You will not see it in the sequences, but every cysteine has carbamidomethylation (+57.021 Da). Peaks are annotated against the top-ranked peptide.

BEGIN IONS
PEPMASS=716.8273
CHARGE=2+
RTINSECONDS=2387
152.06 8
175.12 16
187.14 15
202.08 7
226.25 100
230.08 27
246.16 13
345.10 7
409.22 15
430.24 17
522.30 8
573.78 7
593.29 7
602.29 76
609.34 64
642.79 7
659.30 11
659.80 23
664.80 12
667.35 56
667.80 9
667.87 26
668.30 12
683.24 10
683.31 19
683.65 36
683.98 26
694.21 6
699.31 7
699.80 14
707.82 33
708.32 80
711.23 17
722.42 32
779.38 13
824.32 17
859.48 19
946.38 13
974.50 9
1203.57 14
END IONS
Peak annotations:
- y1, 175.12
- a2, 202.08
- b2, 230.08
- y2, 246.16
- internal-DGGN[Deamidated], 345.10
- y3, 409.22
- y7^2, 430.24
- y4, 522.30
- y10^2, 573.78
- y11-H2O^2, 593.29
- y11^2, 602.29
- y5, 609.34
- y12^2, 659.80
- a7, 683.24
- b7-NH3, 694.21
- precursor-H2O^2, 707.82
- precursor-NH3^2, 708.32
- b7, 711.23
- y6, 722.42
- b8, 824.32
- y7, 859.48
- y8, 974.50
- y11, 1203.57
Best candidate: NDGGN[Deamidated]DHISLYAR - likely

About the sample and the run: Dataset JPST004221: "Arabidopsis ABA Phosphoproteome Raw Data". This sample is of Arabidopsis thaliana origin. Sample conditions: strain: Col-0; genotype: wild type; material: root; treatment: abscisic acid (ABA); dose: 50 µM; time: 0 min; extract: phosphopeptide enrichment (HAMMOC). Cleaved with trypsin. The fragmentation method was HCD, and the measurements were made on Q Exactive.